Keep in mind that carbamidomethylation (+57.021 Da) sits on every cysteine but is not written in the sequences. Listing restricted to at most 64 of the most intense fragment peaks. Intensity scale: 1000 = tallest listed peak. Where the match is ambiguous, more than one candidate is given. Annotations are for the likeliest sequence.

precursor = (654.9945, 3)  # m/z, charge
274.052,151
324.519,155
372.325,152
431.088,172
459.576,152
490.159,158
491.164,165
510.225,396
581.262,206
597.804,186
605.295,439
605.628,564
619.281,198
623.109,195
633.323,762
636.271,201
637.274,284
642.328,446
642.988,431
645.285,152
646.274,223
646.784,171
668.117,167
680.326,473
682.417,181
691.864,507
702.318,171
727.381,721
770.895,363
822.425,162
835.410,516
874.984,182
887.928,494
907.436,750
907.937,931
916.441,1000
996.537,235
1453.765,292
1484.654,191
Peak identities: y5 510.23; y6 581.26; y7 680.33; b10 996.54; b15 1453.77
Match: QAIDAGVDIIDTAVASM[Oxidation]SGL
Assignment confidence: 0.60
Other possibilities: nothing close
Neutral mass: 1961.962 Da

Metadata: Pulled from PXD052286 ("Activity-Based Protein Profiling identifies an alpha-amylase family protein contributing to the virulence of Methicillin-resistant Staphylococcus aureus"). Organism of origin: Staphylococcus aureus. Live cells labelled with biotinylated probes (2 µM) or DMSO, lysed in RIPA, streptavidin enrichment, on-bead trypsin digestion, C18 cleanup; nanoLC C18 60 min gradient, Orbitrap Exploris 480 DDA Top20; Proteome Discoverer 2.5. The sample: strain: USA300 JE2; material: cells; medium: tryptic soy agar with 100 mM MgCl2; time: 24 h growth; extract: streptavidin enrichment of probe-labelled proteins. Digest: trypsin. Fragmentation = CID.